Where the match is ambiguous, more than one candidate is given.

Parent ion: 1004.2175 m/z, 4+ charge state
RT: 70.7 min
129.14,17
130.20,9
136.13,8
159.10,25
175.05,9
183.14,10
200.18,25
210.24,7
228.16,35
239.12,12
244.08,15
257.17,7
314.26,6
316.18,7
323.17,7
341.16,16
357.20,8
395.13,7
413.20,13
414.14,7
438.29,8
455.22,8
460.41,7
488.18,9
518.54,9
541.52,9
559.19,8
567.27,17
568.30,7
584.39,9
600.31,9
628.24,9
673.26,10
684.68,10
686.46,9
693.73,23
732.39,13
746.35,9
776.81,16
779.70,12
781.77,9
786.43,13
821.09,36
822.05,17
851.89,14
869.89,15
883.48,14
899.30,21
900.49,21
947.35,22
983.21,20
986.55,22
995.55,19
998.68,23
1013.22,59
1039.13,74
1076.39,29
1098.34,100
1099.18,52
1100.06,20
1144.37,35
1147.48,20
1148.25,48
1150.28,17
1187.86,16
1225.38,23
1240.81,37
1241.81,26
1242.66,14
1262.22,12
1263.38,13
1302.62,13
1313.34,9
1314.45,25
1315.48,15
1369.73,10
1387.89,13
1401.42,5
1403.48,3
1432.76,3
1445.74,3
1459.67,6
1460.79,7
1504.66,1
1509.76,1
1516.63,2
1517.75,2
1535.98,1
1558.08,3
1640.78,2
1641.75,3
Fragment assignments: 136.13 is imm. Y; 159.10 is imm. W; 175.05 is y1+; 200.18 is a2+; 210.24 is b2-H2O+; 228.16 is b2+; 323.17 is b3-H2O+; 341.16 is b3+; 395.13 is y3-H2O+; 413.20 is y3+; 438.29 is b4-NH3+; 455.22 is b4+; 518.54 is y8++; 541.52 is y4+; 567.27 is b5-NH3+; 568.30 is b5-NH3+ M+1; 584.39 is b5+; 821.09 is y13++; 899.30 is b8+; 947.35 is y7-NH3+; 1013.22 is y17++; 1039.13 is y26+++; 1098.34 is y19++; 1147.48 is y20++; 1240.81 is y21++; 1314.45 is y22++; 1387.89 is y23++; 1558.08 is y26++; 1640.78 is y13+
Call: QVINEGEEPENFFWVGIGAQKPYDDDAEYMKHTR with an M+1 precursor
Certainty: 70%
Other contenders: QVINEGEEPENFFWVGIGAQ(+0.98)KPYDDDAEYMKHTR, 15%; none of these, 15%
Protein match: Protein flightless-1 homolog (Flii, Q9JJ28) | Position in protein: 1134-1167 | Species: Mus musculus | Neutral mass: 4012.841 Da (M+1 peak)

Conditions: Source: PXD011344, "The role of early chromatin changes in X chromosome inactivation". The biological material was derived from Mus musculus. Experimental condition: strain: TX1072 female embryonic stem cell line or derived clone; material: embryonic stem cell nuclear extract; extract: anti-FLAG immunoprecipitation, on-bead digest. Peptides were generated by digestion with trypsin. Peptides were fragmented with HCD and the spectra were recorded on Orbitrap Fusion. Fragment m/z values are accurate only to about 0.5.